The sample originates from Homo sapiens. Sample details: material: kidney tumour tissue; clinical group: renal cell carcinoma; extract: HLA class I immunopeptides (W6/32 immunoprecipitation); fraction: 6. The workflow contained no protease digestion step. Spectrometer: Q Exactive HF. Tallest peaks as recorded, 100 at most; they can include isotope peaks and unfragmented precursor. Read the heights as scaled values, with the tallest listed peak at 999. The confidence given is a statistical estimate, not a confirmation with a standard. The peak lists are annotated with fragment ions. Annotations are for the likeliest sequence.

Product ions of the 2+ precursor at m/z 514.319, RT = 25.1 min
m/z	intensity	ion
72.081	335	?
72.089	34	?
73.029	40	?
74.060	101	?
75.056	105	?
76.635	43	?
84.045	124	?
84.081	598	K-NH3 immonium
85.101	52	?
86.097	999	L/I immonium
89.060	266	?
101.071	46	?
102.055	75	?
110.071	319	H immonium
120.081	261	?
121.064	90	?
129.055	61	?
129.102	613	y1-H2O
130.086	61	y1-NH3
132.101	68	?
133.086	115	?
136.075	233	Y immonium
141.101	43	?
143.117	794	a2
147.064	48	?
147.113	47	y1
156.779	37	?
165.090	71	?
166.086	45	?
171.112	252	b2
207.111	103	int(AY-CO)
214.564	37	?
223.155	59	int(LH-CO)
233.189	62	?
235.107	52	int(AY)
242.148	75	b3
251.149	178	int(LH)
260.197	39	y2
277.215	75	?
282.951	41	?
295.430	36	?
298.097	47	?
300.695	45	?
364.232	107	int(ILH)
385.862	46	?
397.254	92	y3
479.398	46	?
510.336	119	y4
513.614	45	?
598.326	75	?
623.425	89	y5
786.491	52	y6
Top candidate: GIAYILHLK (99%)
Formula: C50H82N12O11; Explained intensity: 65%; Bond coverage: 7 of 8; Protein: Low-density lipoprotein receptor-related protein 2 (LRP2, P98164); Location: 953-961; Precursor neutral mass: 1026.623 Da